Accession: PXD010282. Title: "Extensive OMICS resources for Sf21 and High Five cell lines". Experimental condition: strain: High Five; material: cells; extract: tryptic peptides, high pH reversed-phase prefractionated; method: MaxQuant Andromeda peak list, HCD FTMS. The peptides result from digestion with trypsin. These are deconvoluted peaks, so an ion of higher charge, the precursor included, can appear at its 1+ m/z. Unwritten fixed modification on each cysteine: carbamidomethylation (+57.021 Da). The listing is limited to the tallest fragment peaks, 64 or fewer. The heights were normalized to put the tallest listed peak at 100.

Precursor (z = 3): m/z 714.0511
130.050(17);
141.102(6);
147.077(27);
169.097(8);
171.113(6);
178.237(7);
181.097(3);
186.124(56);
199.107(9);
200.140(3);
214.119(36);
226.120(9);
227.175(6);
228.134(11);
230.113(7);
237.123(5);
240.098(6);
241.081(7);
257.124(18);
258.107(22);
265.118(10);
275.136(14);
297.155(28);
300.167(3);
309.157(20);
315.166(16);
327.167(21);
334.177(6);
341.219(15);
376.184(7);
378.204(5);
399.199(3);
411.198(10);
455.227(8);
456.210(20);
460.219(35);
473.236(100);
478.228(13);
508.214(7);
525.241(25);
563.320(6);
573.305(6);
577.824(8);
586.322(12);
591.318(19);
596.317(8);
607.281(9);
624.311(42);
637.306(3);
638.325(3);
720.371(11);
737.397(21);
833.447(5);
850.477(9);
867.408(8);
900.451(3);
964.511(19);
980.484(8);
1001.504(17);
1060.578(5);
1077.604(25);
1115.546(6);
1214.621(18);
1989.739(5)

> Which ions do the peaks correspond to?
130.050 [y1-NH3], 147.077 [y1], 171.113 [internal-PT-CO], 181.097 [internal-PT-H2O], 186.124 [a2], 199.107 [internal-PT], 200.140 [internal-LN-CO], 214.119 [b2], 226.120 [internal-PQ], 227.175 [internal-LL], 228.134 [internal-LN], 230.113 [internal-TQ], 237.123 [internal-TY-CO], 257.124 [y2-H2O], 258.107 [y2-NH3], 265.118 [internal-TY], 275.136 [y2], 297.155 [b3-H2O], 309.157 [internal-PTQ-H2O], 315.166 [b3], 327.167 [internal-PTQ], 341.219 [internal-LLN], 376.184 [y3], 378.204 [internal-TYL], 399.199 [internal-GQNV], 411.198 [internal-PQGQ], 455.227 [y4-H2O], 456.210 [y4-NH3], 460.219 [b4-H2O], 473.236 [y4], 478.228 [b4], 525.241 [internal-PQGQN], 563.320 [a5], 573.305 [b5-H2O], 586.322 [y5], 591.318 [b5], 624.311 [internal-PQGQNV], 1001.504 [b9], 1115.546 [b10], 1214.621 [b11]

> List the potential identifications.
NVTYLPQGQNVLLNLPTQQ
P(correct): 99%

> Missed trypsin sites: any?
There are none.

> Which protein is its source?
Prohibitin (LOC113501490, A0A7E5WE69, Trichoplusia ni), residues 256 to 274.

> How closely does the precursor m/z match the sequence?
Theoretical m/z = 714.0514, thus error = -0.4 ppm.